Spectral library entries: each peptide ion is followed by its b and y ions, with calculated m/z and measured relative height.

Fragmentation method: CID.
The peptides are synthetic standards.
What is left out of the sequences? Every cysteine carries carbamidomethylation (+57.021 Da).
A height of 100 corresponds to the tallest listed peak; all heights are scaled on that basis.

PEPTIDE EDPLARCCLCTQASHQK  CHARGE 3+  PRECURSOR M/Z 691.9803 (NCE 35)
- 245.077 | 5 = b2
- 250.135 | 1 = y4 2+
- 275.171 | 8 = y2
- 342.130 | 1 = b3
- 349.683 | 2 = y6 2+
- 400.206 | 6 = y7 2+
- 412.230 | 10 = y3
- 421.695 | 7 = b7 2+
- 455.214 | 2 = b4
- 480.222 | 10 = y8 2+
- 499.262 | 21 = y4
- 526.251 | 5 = b5
- 536.764 | 6 = y9 2+
- 558.252 | 11 = b9 2+
- 570.299 | 26 = y5
- 616.779 | 5 = y10 2+
- 638.268 | 14 = b10 2+
- 682.352 | 9 = b6
- 696.794 | 1 = y11 2+
- 698.358 | 5 = y6
- 752.821 | 5 = b12 2+
- 774.845 | 30 = y12 2+
- 788.339 | 4 = b13 2+
- 799.406 | 36 = y7
- 810.364 | 39 = y13 2+
- 831.855 | 3 = b14 2+
- 842.383 | 8 = b7
- 866.906 | 16 = y14 2+
- 915.432 | 100 = y15 2+
- 959.436 | 25 = y8
- 964.414 | 18 = b16 2+
- 972.945 | 1 = y16 2+
- 1002.413 | 2 = b8
- 1072.520 | 5 = y9
- 1115.497 | 5 = b9
- 1232.551 | 1 = y10
- 1275.528 | 2 = b10
- 1376.576 | 1 = b11
- 1392.582 | 1 = y11
- 1548.683 | 1 = y12
- 1575.671 | 1 = b13
- 1799.762 | 1 = b15

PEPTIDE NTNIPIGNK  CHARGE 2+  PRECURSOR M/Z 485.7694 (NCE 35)
- 147.113 | 1 = y1
- 216.098 | 29 = b2
- 216.134 | 29 = y4 2+
- 261.156 | 2 = y2
- 318.177 | 13 = y3
- 330.141 | 13 = b3
- 428.748 | 16 = y8 2+
- 431.261 | 2 = y4
- 443.225 | 65 = b4
- 528.314 | 100 = y5
- 540.278 | 1 = b5
- 641.398 | 21 = y6
- 653.362 | 6 = b6
- 710.383 | 1 = b7
- 755.441 | 49 = y7
- 824.426 | 3 = b8
- 856.489 | 1 = y8

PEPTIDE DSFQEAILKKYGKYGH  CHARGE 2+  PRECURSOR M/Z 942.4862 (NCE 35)
- 350.135 | 3 = b3
- 376.162 | 15 = y3
- 478.193 | 6 = b4
- 504.257 | 7 = y4
- 516.772 | 1 = b9 2+
- 547.311 | 2 = y9 2+
- 561.278 | 26 = y5
- 580.819 | 1 = b10 2+
- 607.236 | 10 = b5
- 639.372 | 8 = y11 2+
- 662.351 | 2 = b11 2+
- 678.273 | 26 = b6
- 690.862 | 3 = b12 2+
- 703.893 | 7 = y12 2+
- 724.341 | 46 = y6
- 754.909 | 21 = b13 2+
- 767.922 | 10 = y13 2+
- 791.357 | 24 = b7
- 836.441 | 18 = b14 2+
- 841.457 | 26 = y14 2+
- 852.436 | 80 = y7
- 864.951 | 69 = b15 2+
- 884.973 | 100 = y15 2+
- 904.441 | 26 = b8
- 980.531 | 58 = y8
- 1032.536 | 2 = b9
- 1093.615 | 71 = y9
- 1160.631 | 31 = b10
- 1206.699 | 32 = y10
- 1277.736 | 37 = y11
- 1323.694 | 19 = b11
- 1380.716 | 9 = b12
- 1406.779 | 11 = y12
- 1508.811 | 22 = b13
- 1534.838 | 2 = y13
- 1671.874 | 10 = b14
- 1681.906 | 1 = y14
- 1728.896 | 16 = b15

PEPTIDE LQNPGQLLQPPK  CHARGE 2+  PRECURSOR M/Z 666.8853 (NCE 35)
- 242.150 | 26 = b2
- 244.166 | 7 = y2
- 341.218 | 85 = y3
- 356.193 | 22 = b3
- 440.766 | 1 = y8 2+
- 453.246 | 1 = b4
- 469.277 | 14 = y4
- 489.293 | 6 = y9 2+
- 510.267 | 2 = b5
- 546.314 | 44 = y10 2+
- 582.361 | 9 = y5
- 610.343 | 8 = y11 2+
- 638.326 | 7 = b6
- 695.445 | 8 = y6
- 751.410 | 10 = b7
- 823.504 | 3 = y7
- 864.494 | 15 = b8
- 880.525 | 5 = y8
- 977.578 | 100 = y9
- 992.552 | 93 = b9
- 1089.605 | 2 = b10
- 1091.621 | 76 = y10
- 1186.658 | 1 = b11
- 1219.679 | 1 = y11

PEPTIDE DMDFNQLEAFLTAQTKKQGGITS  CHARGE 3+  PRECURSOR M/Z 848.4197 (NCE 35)
- 247.075 | 1 = b2
- 320.182 | 1 = y3
- 362.102 | 8 = b3
- 377.203 | 1 = y4
- 434.225 | 1 = y5
- 460.264 | 1 = y9 2+
- 509.170 | 3 = b4
- 524.293 | 1 = y10 2+
- 562.283 | 1 = y6
- 610.336 | 4 = y12 2+
- 623.213 | 2 = b5
- 666.878 | 2 = y13 2+
- 690.378 | 2 = y7
- 740.412 | 7 = y14 2+
- 751.272 | 5 = b6
- 775.930 | 15 = y15 2+
- 818.473 | 3 = y8
- 840.452 | 6 = y16 2+
- 864.356 | 2 = b7
- 896.994 | 43 = y17 2+
- 919.521 | 2 = y9
- 927.441 | 1 = b16 2+
- 961.023 | 25 = y18 2+
- 991.488 | 1 = b17 2+
- 993.398 | 2 = b8
- 1018.045 | 68 = y19 2+
- 1047.579 | 2 = y10
- 1055.517 | 2 = b18 2+
- 1064.435 | 2 = b9
- 1084.028 | 4 = b19 2+
- 1091.579 | 41 = y20 2+
- 1112.539 | 1 = b20 2+
- 1118.616 | 1 = y11
- 1149.092 | 100 = y21 2+
- 1169.081 | 1 = b21 2+
- 1211.504 | 1 = b10
- 1214.612 | 1 = y22 2+
- 1219.605 | 6 = b22 2+
- 1219.664 | 6 = y12
- 1324.588 | 1 = b11
- 1332.748 | 1 = y13
- 1425.635 | 1 = b12
- 1479.817 | 1 = y14
- 1496.673 | 1 = b13
- 1624.731 | 1 = b14
- 1679.896 | 1 = y16